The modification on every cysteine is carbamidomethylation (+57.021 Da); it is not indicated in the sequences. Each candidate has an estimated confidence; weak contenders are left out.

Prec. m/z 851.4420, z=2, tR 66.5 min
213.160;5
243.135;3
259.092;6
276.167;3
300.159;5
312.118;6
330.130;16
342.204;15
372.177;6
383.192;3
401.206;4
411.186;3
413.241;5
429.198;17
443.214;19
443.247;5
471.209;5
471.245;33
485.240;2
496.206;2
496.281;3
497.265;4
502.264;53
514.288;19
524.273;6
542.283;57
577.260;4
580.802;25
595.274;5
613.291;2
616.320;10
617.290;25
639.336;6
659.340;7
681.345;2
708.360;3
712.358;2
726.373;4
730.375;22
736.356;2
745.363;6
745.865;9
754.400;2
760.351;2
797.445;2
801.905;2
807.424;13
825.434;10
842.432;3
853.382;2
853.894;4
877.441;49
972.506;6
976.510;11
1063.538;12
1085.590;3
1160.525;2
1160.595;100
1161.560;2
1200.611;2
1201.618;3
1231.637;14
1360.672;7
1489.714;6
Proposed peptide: VIEEAPSVFLDPETR [0.99]
Monoisotopic mass: 1700.8621 Da | Error: +4.3 ppm | Explained intensity: 89% | Bonds covered: 12 of 14 | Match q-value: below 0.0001 | Neutral mass: 1700.869 Da
Marked peaks:
213.160	b2+
243.135	internal IE
259.092	internal EE
276.167	y2+
312.118	internal EEA-H2O
330.130	internal EEA
342.204	b3+
372.177	internal IEE
443.214	internal IEEA
443.247	a4+
471.245	b4+
485.240	y4-NH3+
502.264	y4+
514.288	a5+
524.273	b5-H2O+
542.283	b5+
580.802	y10++
616.320	y11++
617.290	y5+
639.336	b6+
659.340	internal PSVFLD
708.360	b7-H2O+
712.358	y6-H2O+
726.373	b7+
730.375	y6+
736.356	y13-H2O++
745.363	y13++
745.865	y13++ 13C
797.445	a8+
801.905	y14++
807.424	b8-H2O+
825.434	b8+
842.432	prec-H2O++
877.441	y7+
972.506	b9+
976.510	y8+
1063.538	y9+
1085.590	b10+
1160.595	y10+
1200.611	b11+
1201.618	b11+ 13C
1231.637	y11+
1360.672	y12+
1489.714	y13+

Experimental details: The origin of the sample is Adineta vaga. Soluble protein extraction by Dounce lysis, dialysis, FASP tryptic digestion, nanoUHPLC (C18 25 cm) on timsTOF Pro (Bruker) nanoLC-MS/MS. Digest: trypsin. The measurements were made on timsTOF Pro.